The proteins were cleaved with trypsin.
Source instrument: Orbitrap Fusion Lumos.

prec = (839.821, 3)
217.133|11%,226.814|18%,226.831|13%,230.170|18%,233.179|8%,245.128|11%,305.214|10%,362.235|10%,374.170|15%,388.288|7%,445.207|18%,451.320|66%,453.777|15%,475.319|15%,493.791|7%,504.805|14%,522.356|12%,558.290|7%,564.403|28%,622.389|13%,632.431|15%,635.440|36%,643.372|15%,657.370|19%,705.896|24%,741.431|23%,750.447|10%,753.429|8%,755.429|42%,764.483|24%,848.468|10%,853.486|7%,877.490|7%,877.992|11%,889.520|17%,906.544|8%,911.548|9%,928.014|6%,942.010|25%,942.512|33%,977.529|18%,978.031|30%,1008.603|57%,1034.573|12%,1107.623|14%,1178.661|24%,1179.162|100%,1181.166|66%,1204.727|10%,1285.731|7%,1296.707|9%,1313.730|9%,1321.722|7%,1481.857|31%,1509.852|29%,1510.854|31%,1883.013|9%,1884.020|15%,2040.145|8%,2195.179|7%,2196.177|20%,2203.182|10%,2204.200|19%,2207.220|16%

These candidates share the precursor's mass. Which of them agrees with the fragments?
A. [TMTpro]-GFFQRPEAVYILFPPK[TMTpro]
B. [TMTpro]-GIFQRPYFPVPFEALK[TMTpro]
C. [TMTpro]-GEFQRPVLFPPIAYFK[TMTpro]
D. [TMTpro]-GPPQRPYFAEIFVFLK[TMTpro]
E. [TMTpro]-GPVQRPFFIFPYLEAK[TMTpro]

Answer: B
The matched b and y ions number 2 for A, 23 for B, 2 for C, 4 for D and 5 for E.

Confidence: very high, 99%
Ions assigned:
| m/z | ion |
|---|---|
| 217.133 | int FP-CO |
| 245.128 | int FP |
| 305.214 | cleaved tag |
| 362.235 | b1 |
| 374.170 | int PFE |
| 445.207 | int PFEA |
| 451.320 | y1 |
| 453.777 | b5++ |
| 475.319 | b2 |
| 493.791 | b6-NH3++ |
| 504.805 | y6++ |
| 558.290 | int PFEAL |
| 564.403 | y2 |
| 622.389 | b3 |
| 635.440 | y3 |
| 657.370 | b8++ |
| 705.896 | b9++ |
| 750.447 | b4 |
| 755.429 | b10++ |
| 764.483 | y4 |
| 877.490 | b12++ |
| 877.992 | b12++ 13C |
| 889.520 | b5-NH3 |
| 906.544 | b5 |
| 911.548 | y5 |
| 942.010 | b13++ |
| 942.512 | b13++ 13C |
| 977.529 | b14++ |
| 978.031 | b14++ 13C |
| 1008.603 | y6 |
| 1204.727 | y8 |
| 1285.731 | a8 |
| 1296.707 | b8-NH3 |
| 1313.730 | b8 |
| 1481.857 | a10 |
| 1509.852 | b10 |
| 1510.854 | b10 13C |
| 1883.013 | b13 |
| 1884.020 | b13 13C |